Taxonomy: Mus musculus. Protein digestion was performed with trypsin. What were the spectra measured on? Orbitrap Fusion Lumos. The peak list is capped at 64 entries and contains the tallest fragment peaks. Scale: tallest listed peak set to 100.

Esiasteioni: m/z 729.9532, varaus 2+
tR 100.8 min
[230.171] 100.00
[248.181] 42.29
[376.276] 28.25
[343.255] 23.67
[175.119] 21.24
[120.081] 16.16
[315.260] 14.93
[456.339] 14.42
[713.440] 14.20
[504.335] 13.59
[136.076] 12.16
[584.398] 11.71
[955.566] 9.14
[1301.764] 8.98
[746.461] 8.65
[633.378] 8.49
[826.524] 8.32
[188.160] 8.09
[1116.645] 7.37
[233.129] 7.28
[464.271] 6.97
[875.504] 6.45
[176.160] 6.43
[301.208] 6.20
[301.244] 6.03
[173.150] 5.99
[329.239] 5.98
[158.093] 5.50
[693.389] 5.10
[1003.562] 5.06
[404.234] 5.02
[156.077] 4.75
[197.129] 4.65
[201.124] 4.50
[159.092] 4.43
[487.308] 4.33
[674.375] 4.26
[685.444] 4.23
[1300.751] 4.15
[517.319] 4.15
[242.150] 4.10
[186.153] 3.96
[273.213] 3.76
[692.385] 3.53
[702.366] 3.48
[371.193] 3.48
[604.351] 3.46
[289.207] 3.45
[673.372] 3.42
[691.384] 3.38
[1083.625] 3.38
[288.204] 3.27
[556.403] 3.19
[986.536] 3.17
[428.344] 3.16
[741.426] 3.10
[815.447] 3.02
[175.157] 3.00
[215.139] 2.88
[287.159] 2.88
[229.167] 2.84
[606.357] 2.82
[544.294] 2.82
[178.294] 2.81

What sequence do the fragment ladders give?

From precursor m/z 729.9532 and charge 2+, the neutral mass comes to 1457.892 Da.

In the y series, reading runs from the C-terminus and begins at water plus a proton (19.018):
y1 376.276: +357.258 = K(+229.16)
y2 504.335: +128.059 = Q
y3 633.378: +129.043 = E
y4 746.461: +113.083 = L/I
y5 875.504: +129.043 = E
y6 1003.562: +128.058 = Q
y7 1116.645: +113.083 = L/I
MH+ exceeds the last y ion by 342.25, corresponding to L/I with the terminal +229.16

Series: b; read from: N-terminus; start: a proton (1.007):
b1 343.255: +342.248 = L/I with the terminal +229.16
b2 456.339: +113.084 = L/I
b3 584.398: +128.059 = Q
b4 713.440: +129.042 = E
b5 826.524: +113.084 = L/I
b6 955.566: +129.042 = E
b7 1083.625: +128.059 = Q
Remaining mass between the last b ion and MH+ - H2O: 357.26 = K(+229.16)

(tmt)-LLQELEQK(tmt) is the matched peptide, and its calculated mass is 1457.886 Da. Caveat: nothing in these steps tells L from I.

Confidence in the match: almost certain, 99%
Peak identities:
- 230.171: tag ion
- 376.276: y1+
- 343.255: b1+
- 315.260: a1+
- 456.339: b2+
- 713.440: b4+
- 504.335: y2+
- 584.398: b3+
- 955.566: b6+
- 746.461: y4+
- 633.378: y3+
- 826.524: b5+
- 1116.645: y7+
- 875.504: y5+
- 1003.562: y6+
- 487.308: y2-NH3+
- 685.444: a4+
- 371.193: LQE internal
- 1083.625: b7+
- 556.403: a3+
- 986.536: y6-NH3+
- 428.344: a2+